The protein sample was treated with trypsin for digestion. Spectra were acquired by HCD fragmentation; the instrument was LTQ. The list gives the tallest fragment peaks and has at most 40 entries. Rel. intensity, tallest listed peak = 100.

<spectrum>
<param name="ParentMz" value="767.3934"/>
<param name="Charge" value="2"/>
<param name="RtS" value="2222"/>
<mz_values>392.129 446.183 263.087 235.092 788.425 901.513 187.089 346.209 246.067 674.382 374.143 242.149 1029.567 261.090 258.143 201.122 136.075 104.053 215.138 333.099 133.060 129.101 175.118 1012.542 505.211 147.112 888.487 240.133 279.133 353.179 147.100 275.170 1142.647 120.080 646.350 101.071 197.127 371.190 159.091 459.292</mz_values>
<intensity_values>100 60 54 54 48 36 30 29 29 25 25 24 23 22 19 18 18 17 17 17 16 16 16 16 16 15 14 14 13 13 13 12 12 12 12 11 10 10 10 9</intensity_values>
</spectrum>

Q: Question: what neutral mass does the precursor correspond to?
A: From (m/z − 1.00728) × 2 we get 1532.772 Da.

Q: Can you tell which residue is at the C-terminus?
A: Lysine, K.

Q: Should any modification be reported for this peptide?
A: No, nothing to report.

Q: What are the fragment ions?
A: 101.071 is imm(Q), 104.053 is imm(M), 129.101 is y1-H2O, 147.112 is y1, 197.127 is TI-H2O internal, 215.138 is TI internal, 235.092 is a2, 242.149 is IQ internal, 258.143 is y2-NH3, 261.090 is ME internal, 263.087 is b2, 275.170 is y2, 346.209 is y3, 353.179 is EIQ-H2O internal, 371.190 is EIQ internal, 392.129 is b3, 459.292 is y4, 505.211 is b4, 674.382 is y7, 788.425 is y8, 901.513 is y9, 1012.542 is y10-NH3, 1029.567 is y10, 1142.647 is y11

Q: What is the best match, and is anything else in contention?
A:
- MMEIQINGGTIAQK (99%)

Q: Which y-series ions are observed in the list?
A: y1, y2, y3, y4, y7, y8, y9, y10 and y11.

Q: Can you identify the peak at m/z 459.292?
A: The signal at m/z 459.292 corresponds to y4, namely the last 4 residues (IAQK), charge 1+.

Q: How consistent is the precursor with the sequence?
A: The calculated m/z equals 767.3918; accordingly, the error equals +2.1 ppm.

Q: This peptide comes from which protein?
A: Large ribosomal subunit protein uL3z (ARP1, P17094), residues 181 to 194 (other genes whose proteins hold it: 6).